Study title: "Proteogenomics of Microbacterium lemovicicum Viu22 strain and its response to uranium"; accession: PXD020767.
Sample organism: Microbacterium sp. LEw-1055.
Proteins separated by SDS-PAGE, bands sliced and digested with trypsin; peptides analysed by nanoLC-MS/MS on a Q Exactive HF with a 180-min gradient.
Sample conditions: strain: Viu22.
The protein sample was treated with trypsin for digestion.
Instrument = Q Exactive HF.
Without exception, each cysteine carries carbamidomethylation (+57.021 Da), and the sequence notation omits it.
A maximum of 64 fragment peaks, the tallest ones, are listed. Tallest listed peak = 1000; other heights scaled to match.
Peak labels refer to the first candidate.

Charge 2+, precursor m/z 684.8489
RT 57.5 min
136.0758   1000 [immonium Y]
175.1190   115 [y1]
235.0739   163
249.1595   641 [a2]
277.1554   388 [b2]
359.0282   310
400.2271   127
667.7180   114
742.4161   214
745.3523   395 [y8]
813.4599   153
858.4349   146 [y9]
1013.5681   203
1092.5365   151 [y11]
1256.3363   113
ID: YIYAIGGNAEAAR (90%)
Mods: none | Molecular formula: C61H93N17O19 | Theoretical neutral mass: 1367.6834 Da | Intensity explained: 67% | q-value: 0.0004 | Observed mass: 1367.683 Da | Order taken from the database: Y1-I2, Y3-A4, G6-A12